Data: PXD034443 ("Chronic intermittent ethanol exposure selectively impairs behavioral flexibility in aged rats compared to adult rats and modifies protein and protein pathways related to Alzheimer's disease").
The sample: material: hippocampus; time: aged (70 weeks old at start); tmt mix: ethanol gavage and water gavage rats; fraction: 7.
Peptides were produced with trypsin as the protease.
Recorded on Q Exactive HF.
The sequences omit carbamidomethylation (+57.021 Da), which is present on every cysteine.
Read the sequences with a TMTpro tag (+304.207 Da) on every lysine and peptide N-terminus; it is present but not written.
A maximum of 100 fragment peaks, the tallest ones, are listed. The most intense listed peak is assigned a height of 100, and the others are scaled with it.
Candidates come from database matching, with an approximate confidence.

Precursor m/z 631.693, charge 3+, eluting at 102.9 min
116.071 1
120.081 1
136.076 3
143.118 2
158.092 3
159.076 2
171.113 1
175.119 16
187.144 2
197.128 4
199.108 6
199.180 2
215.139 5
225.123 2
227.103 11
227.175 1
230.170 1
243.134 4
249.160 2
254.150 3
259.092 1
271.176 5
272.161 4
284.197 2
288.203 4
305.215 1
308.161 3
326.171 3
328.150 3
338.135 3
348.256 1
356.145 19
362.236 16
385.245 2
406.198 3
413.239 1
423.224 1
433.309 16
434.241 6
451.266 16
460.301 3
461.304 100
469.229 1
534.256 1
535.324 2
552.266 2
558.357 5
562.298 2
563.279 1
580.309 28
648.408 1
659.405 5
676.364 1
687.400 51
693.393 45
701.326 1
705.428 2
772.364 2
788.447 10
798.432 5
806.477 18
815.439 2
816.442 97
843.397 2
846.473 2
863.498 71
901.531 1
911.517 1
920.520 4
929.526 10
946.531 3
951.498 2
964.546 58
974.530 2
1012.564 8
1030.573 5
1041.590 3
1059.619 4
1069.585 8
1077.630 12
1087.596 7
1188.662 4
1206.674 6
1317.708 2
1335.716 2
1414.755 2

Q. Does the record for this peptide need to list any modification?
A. No, there is none to report.

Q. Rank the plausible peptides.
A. GVPEELTGLLEYLR [99%]

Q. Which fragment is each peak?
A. 136.076 Y immonium; 143.118 int GL-CO; 158.092 y1-NH3; 159.076 int TG; 171.113 int GL; 175.119 y1; 187.144 int LT-CO; 197.128 int VP; 199.108 int PE-CO; 199.180 int LL-CO; 215.139 int LT; 225.123 int EL-H2O; 227.103 int PE; 227.175 int LL; 243.134 int EL; 254.150 int LTG-H2O; 259.092 int EE; 271.176 y2-NH3; 272.161 int LTG; 284.197 int GLL; 288.203 y2; 305.215 tag ion; 308.161 int VPE-H2O; 326.171 int VPE; 338.135 int PEE-H2O; 356.145 int PEE; 362.236 b1; 385.245 int LTGL; 406.198 int LEY; 413.239 int GLLE; 433.309 a2; 434.241 y3-NH3; 451.266 y3; 461.304 b2; 469.229 int PEEL; 558.357 b3; 562.298 y4-H2O; 563.279 y4-NH3; 580.309 y4; 659.405 a4; 676.364 y5-NH3; 687.400 b4; 693.393 y5; 788.447 a5; 798.432 b5-H2O; 806.477 y6; 816.442 b5; 846.473 y7-NH3; 863.498 y7; 901.531 a6; 911.517 b6-H2O; 929.526 b6; 946.531 y8-H2O; 964.546 y8; 1012.564 b7-H2O; 1030.573 b7; 1059.619 y9-H2O; 1069.585 b8-H2O; 1077.630 y9; 1087.596 b8; 1188.662 y10-H2O; 1206.674 y10; 1317.708 y11-H2O; 1335.716 y11; 1414.755 y12-H2O

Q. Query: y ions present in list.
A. y1, y2, y3, y4, y5, y6, y7, y8, y9, y10 and y11.

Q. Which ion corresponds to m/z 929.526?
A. The signal at m/z 929.526 corresponds to b6, namely the first 6 residues (GVPEEL), charge 1+.

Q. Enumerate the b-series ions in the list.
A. b1, b2, b3, b4, b5, b6, b7 and b8.

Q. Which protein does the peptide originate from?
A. Transient receptor potential cation channel subfamily V member 2 (Trpv2, Q9WUD2), residues 87 to 100.